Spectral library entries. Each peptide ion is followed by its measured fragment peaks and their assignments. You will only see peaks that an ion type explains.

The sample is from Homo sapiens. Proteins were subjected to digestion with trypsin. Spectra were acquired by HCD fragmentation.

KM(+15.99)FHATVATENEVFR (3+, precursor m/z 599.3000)
[
(102.056,12.2) (imm(E))
(110.072,72.4) (imm(H))
(120.081,100.0) (imm(F))
(158.093,10.3) (y1-NH3)
(175.119,76.7) (y1)
(357.674,8.1) (b6-H2O++)
(366.679,10.2) (b6++)
(664.340,12.7) (y5)
(793.382,10.3) (y6)
(894.426,10.5) (y7)
(965.468,10.8) (y8)
(1165.595,20.4) (y10)
]
Assignment confidence: 0.99

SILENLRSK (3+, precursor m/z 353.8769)
[
(84.045,3.1) (imm(E-H2O))
(84.081,10.0) (imm(K-NH3))
(86.097,100.0) (imm(L/I))
(87.056,7.3) (imm(N))
(102.055,4.3) (imm(E))
(129.102,8.2) (y1-H2O)
(130.087,4.2) (y1-NH3)
(147.113,7.3) (y1)
(173.129,94.1) (a2)
(201.124,9.6) (b2)
(215.139,21.3) (LE-CO internal)
(234.144,1.7) (y2)
(243.134,9.3) (LE internal)
(309.190,2.9) (y5++)
(364.706,7.6) (y6-H2O++)
(373.712,5.5) (y6++)
(390.247,2.3) (y3)
(430.254,18.3) (y7++)
(503.331,4.6) (y4)
(600.348,5.2) (y5-NH3)
(617.373,30.0) (y5)
(728.403,3.0) (y6-H2O)
(729.396,3.8) (y6-NH3)
(746.416,21.2) (y6)
]
Assignment confidence: 0.99